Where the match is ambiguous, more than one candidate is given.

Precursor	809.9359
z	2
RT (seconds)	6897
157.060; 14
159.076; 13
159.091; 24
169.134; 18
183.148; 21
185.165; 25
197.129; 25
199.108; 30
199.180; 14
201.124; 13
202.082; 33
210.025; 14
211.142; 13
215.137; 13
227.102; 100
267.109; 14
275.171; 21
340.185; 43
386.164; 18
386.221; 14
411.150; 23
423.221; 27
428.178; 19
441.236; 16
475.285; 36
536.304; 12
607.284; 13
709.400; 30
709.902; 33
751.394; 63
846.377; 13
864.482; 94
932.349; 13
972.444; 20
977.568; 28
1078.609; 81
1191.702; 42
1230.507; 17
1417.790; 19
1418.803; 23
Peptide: SNPELTILFESIQK
Probability: 0.99
Competing matches: -
Elemental formula: C73H119N17O24; Calculated monoisotopic mass: 1617.8614 Da; Precursor mass error: -2.6 ppm; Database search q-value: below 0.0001; Neutral mass: 1617.857 Da
Fragment annotation: LT-H2O internal at 197.13 | PE-CO internal at 199.11 | SI internal at 201.12 | b2 at 202.08 | LT internal at 215.14 | PE internal at 227.10 | y2 at 275.17 | PEL internal at 340.19 | b4-NH3 at 411.15 | b4 at 428.18 | PELT internal at 441.24 | y4 at 475.29 | y12 2+ at 709.40 | y12 2+ 13C at 709.90 | y6 at 751.39 | y7 at 864.48 | y8 at 977.57 | y9 at 1078.61 | y10 at 1191.70 | y12 at 1417.79 | y12 13C at 1418.80

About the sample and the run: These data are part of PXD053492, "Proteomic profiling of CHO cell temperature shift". The specimen is from Cricetulus griseus. Proteolysis: trypsin. The peptide ions were fragmented by HCD; the mass spectrometer was Orbitrap Eclipse.